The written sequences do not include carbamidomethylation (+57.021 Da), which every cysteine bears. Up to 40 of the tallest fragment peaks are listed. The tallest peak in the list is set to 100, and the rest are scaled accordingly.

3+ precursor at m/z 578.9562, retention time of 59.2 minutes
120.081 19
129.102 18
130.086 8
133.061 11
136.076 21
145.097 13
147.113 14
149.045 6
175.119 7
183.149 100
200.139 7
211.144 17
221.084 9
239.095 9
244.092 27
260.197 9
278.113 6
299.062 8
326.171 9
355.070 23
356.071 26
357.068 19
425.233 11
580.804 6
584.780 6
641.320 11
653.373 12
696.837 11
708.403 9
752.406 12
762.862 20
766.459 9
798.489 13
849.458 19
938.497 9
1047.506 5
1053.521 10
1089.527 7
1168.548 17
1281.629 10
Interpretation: [+26.0157]-ALDQLDDTEYRELK - fair
Observed mass: 1733.847 Da
Fragment matches:
129.102  y1-H2O
130.086  y1-NH3
136.076  Y immonium
147.113  y1
183.149  a2
211.144  b2
244.092  int(DQ)
260.197  y2
326.171  b3
584.780  y9^2
641.320  y10^2
696.837  y11-NH3^2
708.403  y5
762.862  y12^2
938.497  y7
1053.521  y8
1168.548  y9
1281.629  y10

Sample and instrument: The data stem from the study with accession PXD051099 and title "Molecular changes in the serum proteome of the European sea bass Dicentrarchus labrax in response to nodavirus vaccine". Organism: Dicentrarchus labrax. Sample conditions: material: blood serum. The digest was prepared with trypsin. Measured on Orbitrap Exploris 480.